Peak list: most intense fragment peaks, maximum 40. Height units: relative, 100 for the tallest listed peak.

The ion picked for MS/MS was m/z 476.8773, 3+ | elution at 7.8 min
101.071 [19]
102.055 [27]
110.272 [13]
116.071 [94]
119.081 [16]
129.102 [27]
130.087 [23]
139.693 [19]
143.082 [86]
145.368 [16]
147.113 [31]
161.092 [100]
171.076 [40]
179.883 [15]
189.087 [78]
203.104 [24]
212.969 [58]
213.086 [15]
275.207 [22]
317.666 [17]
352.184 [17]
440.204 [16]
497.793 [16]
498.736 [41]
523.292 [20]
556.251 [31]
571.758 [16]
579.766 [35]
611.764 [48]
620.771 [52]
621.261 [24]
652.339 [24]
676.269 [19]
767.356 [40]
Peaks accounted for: 147.113 = y(1) +K; 275.207 = y(2) +K; 523.292 = y(4) +M(+15.99)T; 652.339 = y(5) +E; 767.356 = y(6) +D; 498.736 = y(8)++ +TQ; 556.251 = y(9)++ +D; 620.771 = y(10)++ +E; 189.087 = b(2) +ST; 129.102 = y(1)-H2O; 130.087 = y(1)-NH3; 317.666 = y(5)-H2O++; 611.764 = y(10)-H2O++; 171.076 = b(2)-H2O; 161.092 = a(2); 101.071 = immonium Q; 102.055 = immonium E
Candidates, best first:
- STEDTQDEM(+15.99)TKK (0.99)
Modifications: oxidation on M9
Theoretical neutral mass: 1427.6086 Da
Precursor mass error: +1.0 ppm
Share of listed intensity explained: 56%
Bonds covered: 8 of 11
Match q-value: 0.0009
Source protein: Translation initiation factor IF-3, mitochondrial (MTIF3, Q32KZ1)
Residues: 52-63
Taxon: Bos taurus
Neutral mass: 1427.610 Da
Order not fixed by the main ion series: S1-T2, T5-Q6, M9-T10

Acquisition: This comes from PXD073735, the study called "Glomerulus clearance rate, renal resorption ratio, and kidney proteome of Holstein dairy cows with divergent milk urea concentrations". The sample was prepared from Bos taurus. Sample details: strain: German Holstein; material: kidney cortex and medulla; medium: total mixed ration, 15% crude protein. The proteins were cleaved with trypsin. Mass spectrometer: Q Exactive HF.